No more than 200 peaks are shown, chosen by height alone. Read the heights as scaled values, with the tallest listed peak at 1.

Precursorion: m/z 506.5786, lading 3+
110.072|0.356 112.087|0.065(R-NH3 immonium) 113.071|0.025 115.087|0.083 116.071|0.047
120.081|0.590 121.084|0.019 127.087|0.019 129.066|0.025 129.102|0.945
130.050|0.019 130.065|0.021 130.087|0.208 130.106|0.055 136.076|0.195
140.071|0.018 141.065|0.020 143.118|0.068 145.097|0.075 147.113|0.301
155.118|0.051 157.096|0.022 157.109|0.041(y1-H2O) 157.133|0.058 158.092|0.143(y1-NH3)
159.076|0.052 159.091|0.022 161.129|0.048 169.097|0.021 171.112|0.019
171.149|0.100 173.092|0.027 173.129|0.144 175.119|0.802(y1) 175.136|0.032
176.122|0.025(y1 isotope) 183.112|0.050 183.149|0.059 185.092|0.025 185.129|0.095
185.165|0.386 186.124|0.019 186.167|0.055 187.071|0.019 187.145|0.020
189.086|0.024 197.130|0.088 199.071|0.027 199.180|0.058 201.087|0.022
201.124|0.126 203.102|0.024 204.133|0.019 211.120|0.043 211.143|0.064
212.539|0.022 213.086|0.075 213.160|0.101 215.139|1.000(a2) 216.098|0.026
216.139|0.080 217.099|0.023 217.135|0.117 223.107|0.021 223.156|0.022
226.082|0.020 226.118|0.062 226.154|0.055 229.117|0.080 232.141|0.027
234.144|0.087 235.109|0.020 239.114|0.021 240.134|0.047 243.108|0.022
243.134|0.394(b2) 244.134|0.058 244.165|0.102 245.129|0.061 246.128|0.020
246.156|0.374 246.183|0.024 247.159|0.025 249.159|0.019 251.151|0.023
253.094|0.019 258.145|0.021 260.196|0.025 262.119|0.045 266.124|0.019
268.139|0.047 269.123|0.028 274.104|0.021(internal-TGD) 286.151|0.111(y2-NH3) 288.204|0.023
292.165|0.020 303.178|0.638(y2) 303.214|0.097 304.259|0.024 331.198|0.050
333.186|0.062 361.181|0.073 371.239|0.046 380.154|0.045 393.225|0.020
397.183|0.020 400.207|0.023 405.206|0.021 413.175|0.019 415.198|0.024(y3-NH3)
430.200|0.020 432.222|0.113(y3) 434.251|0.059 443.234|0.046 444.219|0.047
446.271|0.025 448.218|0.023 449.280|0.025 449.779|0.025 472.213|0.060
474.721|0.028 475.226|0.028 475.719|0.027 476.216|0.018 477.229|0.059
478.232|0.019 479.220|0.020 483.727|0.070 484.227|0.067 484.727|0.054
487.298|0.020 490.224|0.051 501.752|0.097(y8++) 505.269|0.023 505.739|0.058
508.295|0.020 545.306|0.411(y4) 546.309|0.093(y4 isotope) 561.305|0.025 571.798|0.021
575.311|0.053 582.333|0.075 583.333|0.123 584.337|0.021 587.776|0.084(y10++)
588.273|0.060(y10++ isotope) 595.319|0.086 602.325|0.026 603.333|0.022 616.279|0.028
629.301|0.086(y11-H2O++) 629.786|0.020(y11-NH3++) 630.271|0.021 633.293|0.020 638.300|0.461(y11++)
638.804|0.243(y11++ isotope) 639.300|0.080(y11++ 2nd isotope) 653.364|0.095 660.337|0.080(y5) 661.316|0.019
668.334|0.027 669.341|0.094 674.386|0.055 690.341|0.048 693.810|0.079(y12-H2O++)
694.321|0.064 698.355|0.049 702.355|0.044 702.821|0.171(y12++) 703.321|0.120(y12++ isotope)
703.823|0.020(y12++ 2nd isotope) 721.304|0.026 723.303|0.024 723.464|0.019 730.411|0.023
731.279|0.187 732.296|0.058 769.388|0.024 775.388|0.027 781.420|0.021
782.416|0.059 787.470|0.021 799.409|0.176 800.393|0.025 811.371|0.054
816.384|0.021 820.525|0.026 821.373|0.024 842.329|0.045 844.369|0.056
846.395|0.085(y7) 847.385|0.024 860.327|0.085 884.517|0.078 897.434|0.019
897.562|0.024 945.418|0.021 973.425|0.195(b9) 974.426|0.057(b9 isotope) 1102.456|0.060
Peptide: LETGDREGDIEQR
Estimated confidence: 99%
Formula: C60H100N20O26 | Calculated monoisotopic mass: 1516.7118 Da | Intensity explained: 36% | Backbone bonds with an ion: 10 of 12 | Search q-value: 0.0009 | Neutral mass: 1516.714 Da | Residues whose order the peaks leave open: G4-D5, E7-G8

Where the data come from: For digestion, trypsin was used. Recorded on Q Exactive.